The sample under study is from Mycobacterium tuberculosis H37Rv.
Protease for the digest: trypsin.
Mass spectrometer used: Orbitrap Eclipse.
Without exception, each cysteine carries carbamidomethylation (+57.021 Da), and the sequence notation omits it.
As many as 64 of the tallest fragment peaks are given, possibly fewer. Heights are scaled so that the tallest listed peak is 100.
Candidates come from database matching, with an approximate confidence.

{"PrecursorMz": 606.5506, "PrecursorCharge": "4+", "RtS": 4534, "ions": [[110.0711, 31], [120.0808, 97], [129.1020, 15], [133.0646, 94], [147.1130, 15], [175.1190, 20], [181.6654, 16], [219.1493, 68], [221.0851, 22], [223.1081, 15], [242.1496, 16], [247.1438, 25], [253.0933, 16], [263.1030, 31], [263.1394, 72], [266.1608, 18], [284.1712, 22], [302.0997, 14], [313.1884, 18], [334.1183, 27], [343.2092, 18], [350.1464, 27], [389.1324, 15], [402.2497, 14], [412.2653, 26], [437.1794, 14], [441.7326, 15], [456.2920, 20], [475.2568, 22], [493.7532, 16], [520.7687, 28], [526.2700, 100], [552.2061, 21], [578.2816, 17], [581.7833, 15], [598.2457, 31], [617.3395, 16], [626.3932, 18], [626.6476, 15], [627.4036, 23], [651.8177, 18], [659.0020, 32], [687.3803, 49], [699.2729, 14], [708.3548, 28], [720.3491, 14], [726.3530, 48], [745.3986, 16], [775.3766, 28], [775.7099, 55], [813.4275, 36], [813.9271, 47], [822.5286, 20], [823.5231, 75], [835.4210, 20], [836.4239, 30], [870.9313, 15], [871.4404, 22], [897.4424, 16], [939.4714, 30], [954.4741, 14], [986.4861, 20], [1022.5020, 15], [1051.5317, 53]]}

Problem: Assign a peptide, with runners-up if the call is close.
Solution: VFDSPHDPIIFDTGHQAYVHK 99%

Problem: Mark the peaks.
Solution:
110.0711 → immonium H
120.0808 → immonium F
129.1020 → y1-H2O
147.1130 → y1
219.1493 → a2
247.1438 → b2
266.1608 → y2-H2O
284.1712 → y2
350.1464 → int. PHD
437.1794 → int. DSPH
441.7326 → y7 2+
520.7687 → y9 2+
578.2816 → y10 2+
581.7833 → y20 4+
617.3395 → y5
626.6476 → y16 3+
651.8177 → y11 2+
659.0020 → y17 3+
708.3548 → y12 2+
726.3530 → y19 3+
745.3986 → y6
775.3766 → y20 3+
775.7099 → y20 3+ iso1
813.4275 → y14 2+
813.9271 → y14 2+ iso1
870.9313 → y15 2+
871.4404 → y15 2+ iso1
939.4714 → y8